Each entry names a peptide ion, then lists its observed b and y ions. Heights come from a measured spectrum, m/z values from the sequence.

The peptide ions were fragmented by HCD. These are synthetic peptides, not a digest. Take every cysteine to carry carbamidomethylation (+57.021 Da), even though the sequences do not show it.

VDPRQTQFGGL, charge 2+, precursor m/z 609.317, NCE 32
1. [132.1019,0.49] y1
2. [189.1234,0.58] y2
3. [215.1026,0.38] b2
4. [246.1448,0.34] y3
5. [393.2133,0.22] y4
6. [413.2143,0.14] b7 2+
7. [468.2565,0.06] b4
8. [502.2696,0.24] y9 2+
9. [596.3151,0.04] b5
10. [697.3628,0.06] b6
11. [825.4213,0.43] b7
12. [972.4897,0.19] b8
13. [1003.5320,1.00] y9
14. [1029.5112,0.10] b9
15. [1086.5327,0.10] b10

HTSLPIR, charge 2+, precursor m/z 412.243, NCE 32
1. [175.1190,0.46] y1
2. [239.1139,0.36] b2
3. [268.6450,0.01] b5 2+
4. [288.2030,0.01] y2
5. [326.1459,0.02] b3
6. [385.2558,0.23] y3
7. [439.2299,0.08] b4
8. [498.3398,0.11] y4
9. [585.3719,0.83] y5
10. [649.3668,0.01] b6
11. [686.4196,1.00] y6

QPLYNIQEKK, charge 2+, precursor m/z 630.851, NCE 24
1. [147.1128,0.67] y1
2. [226.1186,0.11] b2
3. [275.2078,1.00] y2
4. [380.2216,0.11] y6 2+
5. [404.2504,0.22] y3
6. [461.7533,0.33] y7 2+
7. [518.2953,0.44] y8 2+
8. [532.3090,0.39] y4
9. [557.7982,0.22] b9 2+
10. [566.8217,0.33] y9 2+
11. [645.3930,0.39] y5
12. [729.3930,0.11] b6
13. [759.4359,0.83] y6
14. [922.4993,0.50] y7
15. [986.4942,0.17] b8
16. [1035.5834,0.56] y8

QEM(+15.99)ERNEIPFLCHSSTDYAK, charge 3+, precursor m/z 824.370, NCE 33
1. [147.1128,0.43] y1
2. [218.1499,0.29] y2
3. [258.1085,0.04] b2
4. [381.2133,0.36] y3
5. [454.7090,0.23] y8 2+
6. [467.1902,0.36] b7 2+
7. [496.2402,0.04] y4
8. [523.7322,0.21] b8 2+
9. [534.7244,0.22] y9 2+
10. [572.2586,0.17] b9 2+
11. [591.2664,0.09] y10 2+
12. [597.2878,0.08] y5
13. [645.7928,0.08] b10 2+
14. [684.3199,0.19] y6
15. [713.3270,0.47] y12 2+
16. [771.3519,0.48] y7
17. [908.4108,0.42] y8
18. [933.3730,0.62] b7
19. [1045.9490,0.18] b17 2+
20. [1046.4572,1.00] b8
21. [1068.4415,0.45] y9
22. [1127.4806,0.04] b18 2+
23. [1162.9991,0.04] b19 2+
24. [1181.5255,0.17] y10
25. [1290.5784,0.12] b10
26. [1328.5940,0.11] y11
27. [1403.6624,0.10] b11
28. [1425.6467,0.29] y12

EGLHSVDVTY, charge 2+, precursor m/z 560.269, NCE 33
1. [182.0812,1.00] y1
2. [187.0713,0.01] b2
3. [283.1288,0.54] y2
4. [369.6745,0.02] b7 2+
5. [419.2087,0.11] b8 2+
6. [437.2143,0.16] b4
7. [469.7325,0.04] b9 2+
8. [524.2463,0.14] b5
9. [623.3148,0.12] b6
10. [738.3417,0.65] b7
11. [837.4101,0.46] b8
12. [938.4578,0.11] b9

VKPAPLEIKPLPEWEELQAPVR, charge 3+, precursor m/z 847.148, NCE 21
1. [228.1707,0.36] b2
2. [1072.5912,0.18] y18 2+
3. [1156.6361,1.00] y20 2+

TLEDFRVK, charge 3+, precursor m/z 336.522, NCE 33
1. [147.1128,0.62] y1
2. [215.1390,0.43] b2
3. [246.1812,0.12] y2
4. [275.1790,0.33] y4 2+
5. [332.6925,0.06] y5 2+
6. [397.2138,0.05] y6 2+
7. [402.2823,0.26] y3
8. [549.3508,1.00] y4
9. [664.3777,0.61] y5
10. [793.4203,0.32] y6

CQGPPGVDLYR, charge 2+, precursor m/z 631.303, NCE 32
1. [175.1190,0.09] y1
2. [289.0965,0.30] b2
3. [338.1823,0.04] y2
4. [346.1180,0.20] b3
5. [410.2216,0.08] y7 2+
6. [451.2664,0.14] y3
7. [458.7480,0.35] y8 2+
8. [566.2933,0.10] y4
9. [665.3617,0.04] y5
10. [722.3832,0.15] y6
11. [819.4359,0.58] y7
12. [916.4887,0.41] y8
13. [973.5101,1.00] y9

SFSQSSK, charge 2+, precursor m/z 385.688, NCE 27
1. [147.1128,0.04] y1
2. [234.1448,0.06] y2
3. [235.1077,0.14] b2
4. [321.1768,0.15] y3
5. [342.1716,0.04] y6 2+
6. [449.2354,0.04] y4
7. [536.2675,1.00] y5
8. [683.3359,0.06] y6

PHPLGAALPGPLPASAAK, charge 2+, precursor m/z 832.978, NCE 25
1. [147.1128,0.01] y1
2. [218.1499,0.03] y2
3. [235.1190,0.88] b2
4. [289.1870,0.01] y3
5. [332.1717,0.01] b3
6. [376.2191,0.03] y4
7. [445.2558,0.08] b4
8. [502.2773,0.03] b5
9. [544.3090,0.12] y6
10. [573.3143,0.09] b6
11. [644.3515,0.12] b7
12. [715.9219,0.75] y16 2+
13. [757.4355,0.52] b8
14. [759.9250,0.03] b17 2+
15. [784.4514,0.17] y17 2+
16. [811.4672,0.05] y9
17. [908.5200,1.00] y10
18. [1021.6041,0.14] y11
19. [1092.6411,0.12] y12
20. [1121.6466,0.08] b12
21. [1163.6783,0.05] y13
22. [1220.6997,0.16] y14
23. [1333.7838,0.05] y15
24. [1430.8365,0.93] y16
25. [1447.8057,0.01] b16

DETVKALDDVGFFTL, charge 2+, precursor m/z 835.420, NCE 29
1. [132.1019,0.08] y1
2. [233.1496,1.00] y2
3. [245.0768,0.14] b2
4. [346.1245,0.18] b3
5. [380.2180,0.23] y3
6. [445.1929,0.09] b4
7. [494.2351,0.05] b9 2+
8. [527.2864,0.02] y4
9. [543.7693,0.05] b10 2+
10. [572.2800,0.16] b11 2+
11. [573.2878,0.04] b5
12. [584.3079,0.03] y5
13. [644.3250,0.14] b6
14. [645.8143,0.06] b12 2+
15. [683.3763,0.01] y6
16. [719.3484,0.02] b13 2+
17. [757.4091,0.14] b7
18. [769.8723,0.11] b14 2+
19. [872.4360,0.10] b8
20. [987.4630,0.18] b9
21. [1086.5314,0.14] b10
22. [1143.5529,0.56] b11
23. [1225.6464,0.04] y11
24. [1290.6212,0.38] b12
25. [1437.6897,0.08] b13

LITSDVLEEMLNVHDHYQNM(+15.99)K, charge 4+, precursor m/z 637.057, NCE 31
1. [147.1128,0.15] y1
2. [227.1754,0.66] b2
3. [294.1482,0.08] y2
4. [328.2231,0.08] b3
5. [408.1911,0.11] y3
6. [472.2226,0.06] y11 3+
7. [530.2820,0.15] b5
8. [536.2497,0.09] y4
9. [544.7325,0.13] y8 2+
10. [594.2667,0.11] y9 2+
11. [629.3505,0.30] b6
12. [651.2882,0.49] y10 2+
13. [699.3130,0.21] y5
14. [707.8303,0.55] y11 2+
15. [742.4345,0.04] b7
16. [773.3505,0.51] y12 2+
17. [836.3719,0.21] y6
18. [837.8718,0.64] y13 2+
19. [902.3931,1.00] y14 2+
20. [951.3989,0.19] y7
21. [958.9351,0.83] y15 2+
22. [1008.4693,0.19] y16 2+
23. [1065.9828,0.15] y17 2+
24. [1088.4578,0.25] y8
25. [1109.4988,0.11] y18 2+
26. [1187.5262,0.06] y9
27. [1301.5691,0.06] y10